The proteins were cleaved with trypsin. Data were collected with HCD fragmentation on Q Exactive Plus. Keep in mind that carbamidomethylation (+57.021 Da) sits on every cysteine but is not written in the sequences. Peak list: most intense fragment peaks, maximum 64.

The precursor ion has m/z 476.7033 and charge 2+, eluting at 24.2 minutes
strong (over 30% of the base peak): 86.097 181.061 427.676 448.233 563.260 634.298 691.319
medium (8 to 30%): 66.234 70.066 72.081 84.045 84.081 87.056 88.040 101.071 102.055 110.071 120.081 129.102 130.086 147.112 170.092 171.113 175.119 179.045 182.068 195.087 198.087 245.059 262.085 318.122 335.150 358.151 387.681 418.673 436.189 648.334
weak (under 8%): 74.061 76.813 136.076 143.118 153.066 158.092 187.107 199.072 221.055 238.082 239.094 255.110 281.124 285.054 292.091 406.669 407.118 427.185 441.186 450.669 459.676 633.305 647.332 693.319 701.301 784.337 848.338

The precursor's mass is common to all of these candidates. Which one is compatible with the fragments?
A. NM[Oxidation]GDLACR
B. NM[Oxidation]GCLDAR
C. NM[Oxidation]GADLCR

Answer: C, NM[Oxidation]GADLCR. Count of matched b and y ions: 5 for A, 4 for B and 7 for C.

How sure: confident, 99%
Peak labels:
| m/z | ion |
|---|---|
| 175.119 | y1 |
| 335.150 | y2 |
| 448.233 | y3 |
| 563.260 | y4 |
| 634.298 | y5 |
| 691.319 | y6 |
| 262.085 | b2 |
| 158.092 | y1-NH3 |
| 318.122 | y2-NH3 |
| 198.087 | b2-CH4SO |
| 245.059 | b2-NH3 |
| 255.110 | b3-CH4SO |
| 87.056 | a1 |
| 86.097 | immonium L/I |
| 88.040 | immonium D |